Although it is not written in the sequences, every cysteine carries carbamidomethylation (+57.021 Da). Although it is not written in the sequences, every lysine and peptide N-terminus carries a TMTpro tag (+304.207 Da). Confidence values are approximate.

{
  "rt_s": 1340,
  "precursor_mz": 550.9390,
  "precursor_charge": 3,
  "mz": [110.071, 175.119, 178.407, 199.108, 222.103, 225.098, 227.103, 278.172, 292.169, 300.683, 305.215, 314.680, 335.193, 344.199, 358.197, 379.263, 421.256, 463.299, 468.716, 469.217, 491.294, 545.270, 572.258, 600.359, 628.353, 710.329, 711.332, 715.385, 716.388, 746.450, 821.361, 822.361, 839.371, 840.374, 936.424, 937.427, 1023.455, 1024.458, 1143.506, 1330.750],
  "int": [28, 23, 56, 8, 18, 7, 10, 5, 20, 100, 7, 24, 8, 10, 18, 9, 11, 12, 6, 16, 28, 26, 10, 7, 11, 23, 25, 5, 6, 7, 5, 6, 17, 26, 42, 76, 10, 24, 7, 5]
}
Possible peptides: {"WHSPECEFVR": "99%"}
Calculated mass: 1649.7945 Da | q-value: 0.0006 | From protein: Argininosuccinate synthase (ASS1, P00966) | Residues: 326-335 | Precursor neutral mass: 1649.795 Da | Peptide ends: one end was not made by the enzyme
Annotation: 175.119 -> y1 | 421.256 -> y3 | 710.329 -> y5 | 839.371 -> y6 | 936.424 -> y7 | 468.716 -> y7^2 | 1023.455 -> y8 | 491.294 -> b1 | 628.353 -> b2 | 314.680 -> b2^2 | 715.385 -> b3 | 358.197 -> b3^2 | 821.361 -> y6-H2O | 463.299 -> a1 | 600.359 -> a2 | 199.108 -> int. PE-CO | 225.098 -> int. HS | 227.103 -> int. PE | 110.071 -> immonium H | 305.215 -> tag ion

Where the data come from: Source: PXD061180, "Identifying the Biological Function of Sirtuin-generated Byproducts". Sample: Homo sapiens. Digested with trypsin. How were the spectra acquired? On Orbitrap Fusion Lumos, using HCD.